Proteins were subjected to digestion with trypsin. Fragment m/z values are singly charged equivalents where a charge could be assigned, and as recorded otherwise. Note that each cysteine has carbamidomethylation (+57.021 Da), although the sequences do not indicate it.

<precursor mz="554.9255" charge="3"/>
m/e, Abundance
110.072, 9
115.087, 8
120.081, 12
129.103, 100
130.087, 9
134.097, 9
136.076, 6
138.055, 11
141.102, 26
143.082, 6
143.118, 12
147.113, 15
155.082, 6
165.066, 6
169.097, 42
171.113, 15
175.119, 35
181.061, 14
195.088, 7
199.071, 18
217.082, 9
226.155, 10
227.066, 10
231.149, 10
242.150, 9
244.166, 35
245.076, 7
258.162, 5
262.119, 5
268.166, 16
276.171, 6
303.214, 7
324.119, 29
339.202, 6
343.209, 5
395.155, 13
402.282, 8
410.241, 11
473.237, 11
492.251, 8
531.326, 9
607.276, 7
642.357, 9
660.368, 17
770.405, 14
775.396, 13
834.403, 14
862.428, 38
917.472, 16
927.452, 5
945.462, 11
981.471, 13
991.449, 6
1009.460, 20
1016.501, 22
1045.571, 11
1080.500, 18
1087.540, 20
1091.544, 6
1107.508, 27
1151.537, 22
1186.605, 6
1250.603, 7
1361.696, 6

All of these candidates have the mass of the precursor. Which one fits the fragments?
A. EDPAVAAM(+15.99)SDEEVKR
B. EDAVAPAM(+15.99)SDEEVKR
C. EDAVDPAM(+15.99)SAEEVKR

The answer is EDPAVAAM(+15.99)SDEEVKR, option A. The matched b and y ions number 12 for A, 10 for B and 6 for C.

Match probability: 99%
Peak assignments: 175.119 -> y1, 303.214 -> y2, 402.282 -> y3, 531.326 -> y4, 660.368 -> y5, 775.396 -> y6, 862.428 -> y7, 1009.460 -> y8, 1080.500 -> y9, 1151.537 -> y10, 1250.603 -> y11, 245.076 -> b2, 642.357 -> y5-H2O, 945.462 -> y8-CH4SO, 991.449 -> y8-H2O, 1016.501 -> y9-CH4SO, 1087.540 -> y10-CH4SO, 1186.605 -> y11-CH4SO, 227.066 -> b2-H2O, 324.119 -> b3-H2O, 395.155 -> b4-H2O, 217.082 -> a2, 242.150 -> internal AVA, 268.166 -> internal PAV, 339.202 -> internal PAVA, 410.241 -> internal PAVAA